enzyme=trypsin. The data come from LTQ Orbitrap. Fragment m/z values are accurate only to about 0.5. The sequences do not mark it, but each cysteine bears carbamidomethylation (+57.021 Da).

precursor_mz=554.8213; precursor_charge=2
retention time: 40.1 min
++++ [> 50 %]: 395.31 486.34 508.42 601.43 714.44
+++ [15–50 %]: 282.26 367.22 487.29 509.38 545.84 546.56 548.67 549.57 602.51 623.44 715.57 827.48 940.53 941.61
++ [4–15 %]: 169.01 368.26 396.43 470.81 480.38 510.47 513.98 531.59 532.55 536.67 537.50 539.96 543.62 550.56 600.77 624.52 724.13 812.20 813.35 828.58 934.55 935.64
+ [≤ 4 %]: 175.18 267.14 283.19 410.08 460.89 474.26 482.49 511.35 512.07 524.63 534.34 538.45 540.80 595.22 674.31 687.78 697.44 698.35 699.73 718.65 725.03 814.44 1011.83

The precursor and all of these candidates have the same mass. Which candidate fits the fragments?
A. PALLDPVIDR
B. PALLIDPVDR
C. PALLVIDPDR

PALLIDPVDR, candidate B. The b and y ion matches total 11 for A, 14 for B and 10 for C.

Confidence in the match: 99%
Fragment assignments: [(169.01, "b2"), (175.18, "y1"), (282.26, "b3"), (367.22, "a4"), (395.31, "b4"), (396.43, "b4 isotope"), (470.81, "y8++"), (480.38, "a5"), (486.34, "y4"), (487.29, "y4 isotope"), (508.42, "b5"), (509.38, "b5 isotope"), (545.84, "p-H2O++"), (601.43, "y5"), (602.51, "y5 isotope"), (623.44, "b6"), (624.52, "b6 isotope"), (697.44, "y6-NH3"), (714.44, "y6"), (715.57, "y6 isotope"), (827.48, "y7"), (828.58, "y7 isotope"), (934.55, "b9"), (940.53, "y8"), (941.61, "y8 isotope")]